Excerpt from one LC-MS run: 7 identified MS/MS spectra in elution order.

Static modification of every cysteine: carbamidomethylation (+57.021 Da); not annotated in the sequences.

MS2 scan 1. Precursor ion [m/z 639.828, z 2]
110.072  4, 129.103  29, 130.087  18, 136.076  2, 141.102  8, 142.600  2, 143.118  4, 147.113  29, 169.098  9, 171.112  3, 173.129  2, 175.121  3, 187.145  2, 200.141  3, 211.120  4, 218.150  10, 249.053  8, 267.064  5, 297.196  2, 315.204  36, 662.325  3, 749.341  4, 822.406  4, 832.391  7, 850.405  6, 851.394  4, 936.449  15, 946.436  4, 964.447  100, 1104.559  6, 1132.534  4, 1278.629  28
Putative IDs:
1) (ac)-ARYGATSTNPAK, probability 90%
Mods: acetylation on the N-terminus; Matched intensity: 78%; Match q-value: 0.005; Precursor neutral mass: 1277.641 Da; Order taken from the database: A1-T6, S7-T8
Annotated peaks:
110.072  4 [n/a], 129.103  29 [y1-H2O], 130.087  18 [y1-NH3], 136.076  2 [immonium Y], 141.102  8 [internal-PA-CO], 142.600  2 [n/a], 143.118  4 [n/a], 147.113  29 [y1], 169.098  9 [internal-PA], 171.112  3 [n/a], 173.129  2 [n/a], 175.121  3 [n/a], 187.145  2 [n/a], 200.141  3 [y2-H2O], 211.120  4 [n/a], 218.150  10 [y2], 249.053  8 [n/a], 267.064  5 [n/a], 297.196  2 [n/a], 315.204  36 [y3], 662.325  3 [b6], 749.341  4 [n/a], 822.406  4 [a8], 832.391  7 [b8-H2O], 850.405  6 [b8], 851.394  4 [n/a], 936.449  15 [a9], 946.436  4 [b9-H2O], 964.447  100 [b9], 1104.559  6 [n/a], 1132.534  4 [b11], 1278.629  28 [n/a]

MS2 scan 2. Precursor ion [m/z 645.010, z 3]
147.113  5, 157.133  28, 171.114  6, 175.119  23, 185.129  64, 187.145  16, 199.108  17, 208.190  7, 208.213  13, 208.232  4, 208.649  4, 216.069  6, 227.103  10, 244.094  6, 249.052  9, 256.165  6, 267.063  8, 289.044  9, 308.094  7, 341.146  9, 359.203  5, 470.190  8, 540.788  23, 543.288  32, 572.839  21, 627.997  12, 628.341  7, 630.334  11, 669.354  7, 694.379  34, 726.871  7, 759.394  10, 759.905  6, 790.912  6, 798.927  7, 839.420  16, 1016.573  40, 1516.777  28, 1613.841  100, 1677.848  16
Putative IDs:
1) LAAPENEKPAPVRTHM(ox)R, probability 85%
Mods: oxidation on M16; Matched intensity: 53%; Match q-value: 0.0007; Protein match: Small ribosomal subunit protein uS19 (RPS15, Q01855); Precursor neutral mass: 1932.008 Da; Order taken from the database: L1-A2, E5-N6, E7-K8, P9-M16
Annotated peaks:
147.113  5 [n/a], 157.133  28 [a2], 171.114  6 [n/a], 175.119  23 [y1], 185.129  64 [b2], 187.145  16 [n/a], 199.108  17 [n/a], 208.190  7 [n/a], 208.213  13 [n/a], 208.232  4 [n/a], 208.649  4 [n/a], 216.069  6 [n/a], 227.103  10 [n/a], 244.094  6 [n/a], 249.052  9 [n/a], 256.165  6 [b3], 267.063  8 [n/a], 289.044  9 [n/a], 308.094  7 [n/a], 341.146  9 [internal-PEN], 359.203  5 [n/a], 470.190  8 [internal-PENE], 540.788  23 [y9++], 543.288  32 [n/a], 572.839  21 [n/a], 627.997  12 [n/a], 628.341  7 [n/a], 630.334  11 [n/a], 669.354  7 [y11++], 694.379  34 [n/a], 726.871  7 [n/a], 759.394  10 [n/a], 759.905  6 [n/a], 790.912  6 [y13++], 798.927  7 [n/a], 839.420  16 [y14++], 1016.573  40 [y9-CH4SO], 1516.777  28 [n/a], 1613.841  100 [y14-CH4SO], 1677.848  16 [y14]

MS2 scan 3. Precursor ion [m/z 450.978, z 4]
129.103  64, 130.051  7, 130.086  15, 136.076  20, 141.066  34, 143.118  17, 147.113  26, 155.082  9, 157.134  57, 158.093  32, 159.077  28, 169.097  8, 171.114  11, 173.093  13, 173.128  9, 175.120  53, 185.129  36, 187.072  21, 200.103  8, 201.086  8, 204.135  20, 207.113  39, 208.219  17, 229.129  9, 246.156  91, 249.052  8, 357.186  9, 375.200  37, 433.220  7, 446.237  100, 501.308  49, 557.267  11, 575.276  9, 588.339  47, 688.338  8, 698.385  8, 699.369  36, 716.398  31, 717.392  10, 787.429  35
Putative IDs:
1) ADAQREKALNEEAEAR, probability 90%
Mods: none; Matched intensity: 41%; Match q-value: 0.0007; Protein match: Large ribosomal subunit protein eL19A (RPL19A, P0CX82); Precursor neutral mass: 1799.883 Da; Order taken from the database: A3-E11
Annotated peaks:
129.103  64 [n/a], 130.051  7 [n/a], 130.086  15 [n/a], 136.076  20 [n/a], 141.066  34 [n/a], 143.118  17 [n/a], 147.113  26 [n/a], 155.082  9 [n/a], 157.134  57 [n/a], 158.093  32 [y1-NH3], 159.077  28 [a2], 169.097  8 [n/a], 171.114  11 [n/a], 173.093  13 [internal-EA-CO], 173.128  9 [n/a], 175.120  53 [y1], 185.129  36 [n/a], 187.072  21 [b2], 200.103  8 [internal-AQ], 201.086  8 [internal-EA], 204.135  20 [n/a], 207.113  39 [n/a], 208.219  17 [n/a], 229.129  9 [y2-NH3], 246.156  91 [y2], 249.052  8 [n/a], 357.186  9 [y3-H2O], 375.200  37 [y3], 433.220  7 [y15++++], 446.237  100 [y4], 501.308  49 [n/a], 557.267  11 [y5-H2O], 575.276  9 [y5], 588.339  47 [n/a], 688.338  8 [n/a], 698.385  8 [n/a], 699.369  36 [n/a], 716.398  31 [n/a], 717.392  10 [n/a], 787.429  35 [n/a]
Probable co-eluting peptide: LAQSPTVGK (2+, m/z 450.76): 147.113 [y1]; 185.129 [b2]; 204.135 [y2]; 501.308 [y5]; 588.339 [y6]; 716.398 [y7]; 787.429 [y8]

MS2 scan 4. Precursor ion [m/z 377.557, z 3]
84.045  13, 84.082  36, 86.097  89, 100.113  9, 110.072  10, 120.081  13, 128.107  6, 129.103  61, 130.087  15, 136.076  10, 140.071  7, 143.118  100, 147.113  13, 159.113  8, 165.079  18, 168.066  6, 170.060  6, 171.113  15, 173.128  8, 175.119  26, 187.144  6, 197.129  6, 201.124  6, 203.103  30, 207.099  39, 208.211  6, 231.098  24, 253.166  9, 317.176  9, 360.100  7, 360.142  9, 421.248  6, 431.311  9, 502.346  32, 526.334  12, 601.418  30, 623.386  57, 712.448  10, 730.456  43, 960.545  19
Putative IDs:
1) GITEEVAKKR, probability 99%
Mods: none; Matched intensity: 59%; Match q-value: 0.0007; Precursor neutral mass: 1129.649 Da; Order taken from the database: G1-I2, T3-E4
Annotated peaks:
84.045  13 [immonium E-H2O], 84.082  36 [immonium K-NH3], 86.097  89 [immonium L/I], 100.113  9 [n/a], 110.072  10 [n/a], 120.081  13 [n/a], 128.107  6 [n/a], 129.103  61 [n/a], 130.087  15 [n/a], 136.076  10 [n/a], 140.071  7 [n/a], 143.118  100 [a2], 147.113  13 [n/a], 159.113  8 [n/a], 165.079  18 [n/a], 168.066  6 [n/a], 170.060  6 [n/a], 171.113  15 [b2], 173.128  8 [n/a], 175.119  26 [y1], 187.144  6 [n/a], 197.129  6 [n/a], 201.124  6 [n/a], 203.103  30 [internal-TE-CO], 207.099  39 [n/a], 208.211  6 [n/a], 231.098  24 [internal-TE], 253.166  9 [n/a], 317.176  9 [n/a], 360.100  7 [n/a], 360.142  9 [internal-TEE], 421.248  6 [y7-H2O++], 431.311  9 [y3], 502.346  32 [y4], 526.334  12 [n/a], 601.418  30 [y5], 623.386  57 [n/a], 712.448  10 [y6-H2O], 730.456  43 [y6], 960.545  19 [y8]

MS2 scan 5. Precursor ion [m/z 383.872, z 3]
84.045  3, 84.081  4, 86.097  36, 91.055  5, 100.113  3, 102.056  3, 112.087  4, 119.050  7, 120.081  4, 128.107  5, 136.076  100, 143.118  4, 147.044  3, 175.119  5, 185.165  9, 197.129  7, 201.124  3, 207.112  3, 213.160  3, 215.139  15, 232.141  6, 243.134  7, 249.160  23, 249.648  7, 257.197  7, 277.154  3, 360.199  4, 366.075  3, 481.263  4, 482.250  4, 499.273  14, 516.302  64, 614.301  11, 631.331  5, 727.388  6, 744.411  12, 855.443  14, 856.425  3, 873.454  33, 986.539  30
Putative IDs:
1) YLELDQRGR, probability 99%
Mods: none; Matched intensity: 81%; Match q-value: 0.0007; Protein match: Glutamine synthetase (GLN1, P32288); Precursor neutral mass: 1148.594 Da; Order taken from the database: Q6-R7
Annotated peaks:
84.045  3 [immonium E-H2O], 84.081  4 [n/a], 86.097  36 [immonium L/I], 91.055  5 [n/a], 100.113  3 [n/a], 102.056  3 [immonium E], 112.087  4 [immonium R-NH3], 119.050  7 [n/a], 120.081  4 [n/a], 128.107  5 [n/a], 136.076  100 [immonium Y], 143.118  4 [n/a], 147.044  3 [n/a], 175.119  5 [y1], 185.165  9 [n/a], 197.129  7 [n/a], 201.124  3 [n/a], 207.112  3 [n/a], 213.160  3 [n/a], 215.139  15 [internal-LE-CO], 232.141  6 [y2], 243.134  7 [internal-LE], 249.160  23 [a2], 249.648  7 [n/a], 257.197  7 [n/a], 277.154  3 [b2], 360.199  4 [n/a], 366.075  3 [n/a], 481.263  4 [n/a], 482.250  4 [n/a], 499.273  14 [y4-NH3], 516.302  64 [y4], 614.301  11 [y5-NH3], 631.331  5 [y5], 727.388  6 [y6-NH3], 744.411  12 [y6], 855.443  14 [y7-H2O], 856.425  3 [y7-NH3], 873.454  33 [y7], 986.539  30 [y8]

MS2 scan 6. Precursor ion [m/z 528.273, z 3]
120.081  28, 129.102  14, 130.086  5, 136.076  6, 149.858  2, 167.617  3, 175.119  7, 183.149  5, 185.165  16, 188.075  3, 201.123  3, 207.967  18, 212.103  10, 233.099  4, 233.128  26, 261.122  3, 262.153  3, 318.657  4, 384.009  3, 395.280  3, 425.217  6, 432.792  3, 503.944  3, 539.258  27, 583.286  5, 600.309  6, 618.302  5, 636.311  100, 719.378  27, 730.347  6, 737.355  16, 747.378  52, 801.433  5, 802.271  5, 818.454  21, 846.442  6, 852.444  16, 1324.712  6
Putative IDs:
1) QLRDSFVTPNYSR, probability 99%
Mods: none; Matched intensity: 71%; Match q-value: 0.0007; Protein match: Argininosuccinate synthase (ARG1, P22768); Precursor neutral mass: 1581.797 Da; Order taken from the database: Q1-S5
Annotated peaks:
120.081  28 [immonium F], 129.102  14 [n/a], 130.086  5 [n/a], 136.076  6 [immonium Y], 149.858  2 [n/a], 167.617  3 [n/a], 175.119  7 [y1], 183.149  5 [n/a], 185.165  16 [n/a], 188.075  3 [n/a], 201.123  3 [internal-VT], 207.967  18 [n/a], 212.103  10 [internal-PN], 233.099  4 [n/a], 233.128  26 [n/a], 261.122  3 [y4-H2O++], 262.153  3 [y2], 318.657  4 [y5++], 384.009  3 [n/a], 395.280  3 [n/a], 425.217  6 [y3], 432.792  3 [n/a], 503.944  3 [n/a], 539.258  27 [y4], 583.286  5 [b5-NH3], 600.309  6 [b5], 618.302  5 [y5-H2O], 636.311  100 [y5], 719.378  27 [a6], 730.347  6 [b6-NH3], 737.355  16 [y6], 747.378  52 [b6], 801.433  5 [n/a], 802.271  5 [n/a], 818.454  21 [a7], 846.442  6 [b7], 852.444  16 [n/a], 1324.712  6 [n/a]

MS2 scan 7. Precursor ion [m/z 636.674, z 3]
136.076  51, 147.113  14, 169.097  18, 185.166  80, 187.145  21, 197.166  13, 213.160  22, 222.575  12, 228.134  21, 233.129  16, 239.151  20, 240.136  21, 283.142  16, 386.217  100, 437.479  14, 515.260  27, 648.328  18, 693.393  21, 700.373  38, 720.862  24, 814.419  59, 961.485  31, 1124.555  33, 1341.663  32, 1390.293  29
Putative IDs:
1) VQKLVTDYFNGKEPNR, probability 90%
Mods: none; Matched intensity: 62%; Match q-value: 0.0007; Precursor neutral mass: 1907.000 Da; Order taken from the database: V1-Q2, K3-D7, G11-K12, P14-R16
Annotated peaks:
136.076  51 [immonium Y], 147.113  14 [n/a], 169.097  18 [n/a], 185.166  80 [internal-LV-CO], 187.145  21 [n/a], 197.166  13 [n/a], 213.160  22 [internal-LV], 222.575  12 [n/a], 228.134  21 [b2], 233.129  16 [n/a], 239.151  20 [n/a], 240.136  21 [n/a], 283.142  16 [n/a], 386.217  100 [y3], 437.479  14 [n/a], 515.260  27 [y4], 648.328  18 [n/a], 693.393  21 [n/a], 700.373  38 [y6], 720.862  24 [n/a], 814.419  59 [y7], 961.485  31 [y8], 1124.555  33 [y9], 1341.663  32 [n/a], 1390.293  29 [n/a]

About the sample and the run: Sample source (organism): Saccharomyces cerevisiae. The sample: strain: S288C (BY4741); material: cells; extract: anti-MYC immunoprecipitate. Enzyme: trypsin. Instrument | Q Exactive HF.